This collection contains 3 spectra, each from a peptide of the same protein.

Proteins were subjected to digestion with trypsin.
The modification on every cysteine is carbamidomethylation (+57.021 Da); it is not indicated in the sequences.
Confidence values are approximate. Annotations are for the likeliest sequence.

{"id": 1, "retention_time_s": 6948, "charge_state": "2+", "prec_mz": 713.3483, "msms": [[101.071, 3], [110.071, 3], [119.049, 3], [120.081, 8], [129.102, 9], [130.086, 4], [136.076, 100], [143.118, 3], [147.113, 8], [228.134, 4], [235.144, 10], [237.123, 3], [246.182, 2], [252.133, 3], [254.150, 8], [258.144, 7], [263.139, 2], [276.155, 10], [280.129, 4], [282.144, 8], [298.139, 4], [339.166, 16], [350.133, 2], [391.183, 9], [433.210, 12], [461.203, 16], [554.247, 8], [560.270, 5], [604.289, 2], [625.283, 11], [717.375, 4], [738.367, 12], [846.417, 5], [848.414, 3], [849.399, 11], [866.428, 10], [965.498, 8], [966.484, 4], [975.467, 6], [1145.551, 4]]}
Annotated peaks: 101.071 is imm(Q), 129.102 is y1-H2O, 130.086 is y1-NH3, 136.076 is imm(Y), 147.113 is y1, 228.134 is VQ internal, 235.144 is VY-CO internal, 258.144 is y2-H2O, 263.139 is VY internal, 276.155 is y2, 280.129 is b3-H2O, 298.139 is b3, 350.133 is AYD internal, 391.183 is y3, 433.210 is a4, 461.203 is b4, 554.247 is y4, 560.270 is b5, 625.283 is y5, 738.367 is y6, 848.414 is y7-H2O, 849.399 is y7-NH3, 866.428 is y7, 965.498 is y8
Candidate: [-17.0265]-QSVYVQLAYDEK 99%

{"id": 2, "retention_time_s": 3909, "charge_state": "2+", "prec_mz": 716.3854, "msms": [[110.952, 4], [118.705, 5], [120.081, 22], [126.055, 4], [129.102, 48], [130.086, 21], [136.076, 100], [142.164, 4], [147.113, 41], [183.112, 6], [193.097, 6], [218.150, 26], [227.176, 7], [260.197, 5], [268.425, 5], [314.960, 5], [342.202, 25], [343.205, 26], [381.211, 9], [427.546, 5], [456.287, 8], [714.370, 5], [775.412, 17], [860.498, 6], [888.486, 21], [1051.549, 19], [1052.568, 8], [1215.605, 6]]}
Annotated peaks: 120.081 is imm(F), 129.102 is y1-H2O, 130.086 is y1-NH3, 136.076 is imm(Y), 147.113 is y1, 218.150 is y2, 381.211 is y3, 775.412 is b6, 860.498 is a7, 888.486 is b7, 1051.549 is b8
Candidate: RLEFTQLYYAK 99%

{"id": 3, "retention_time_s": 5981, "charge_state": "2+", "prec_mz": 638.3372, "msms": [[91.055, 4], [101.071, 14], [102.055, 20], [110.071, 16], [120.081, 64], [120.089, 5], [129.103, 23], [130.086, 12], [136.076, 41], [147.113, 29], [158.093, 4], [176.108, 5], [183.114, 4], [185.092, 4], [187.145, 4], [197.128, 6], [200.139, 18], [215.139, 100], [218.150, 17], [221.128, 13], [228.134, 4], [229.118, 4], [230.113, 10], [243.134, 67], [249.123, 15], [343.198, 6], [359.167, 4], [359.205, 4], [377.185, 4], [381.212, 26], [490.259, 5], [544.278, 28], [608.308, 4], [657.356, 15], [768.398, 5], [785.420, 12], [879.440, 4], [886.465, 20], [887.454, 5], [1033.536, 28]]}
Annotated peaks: 101.071 is imm(Q), 102.055 is imm(E), 120.081 is imm(F), 129.103 is y1-H2O, 130.086 is y1-NH3, 136.076 is imm(Y), 147.113 is y1, 200.139 is y2-H2O, 215.139 is a2, 218.150 is y2, 221.128 is FT-CO internal, 230.113 is TQ internal, 243.134 is b2, 249.123 is FT internal, 343.198 is TQL internal, 377.185 is FTQ internal, 381.212 is y3, 544.278 is y4, 657.356 is y5, 768.398 is y6-NH3, 785.420 is y6, 886.465 is y7, 1033.536 is y8
Candidate: LEFTQLYYAK 99%

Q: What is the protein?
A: Small ribosomal subunit protein uS8 (rpsH, P66621, Helicobacter pylori).

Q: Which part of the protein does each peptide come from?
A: RLEFTQLYYAK (20-30), LEFTQLYYAK (21-30), QSVYVQLAYDEK (57-68).

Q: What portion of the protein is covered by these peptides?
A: The peptides include 23 of the 131 residues of the protein (18%).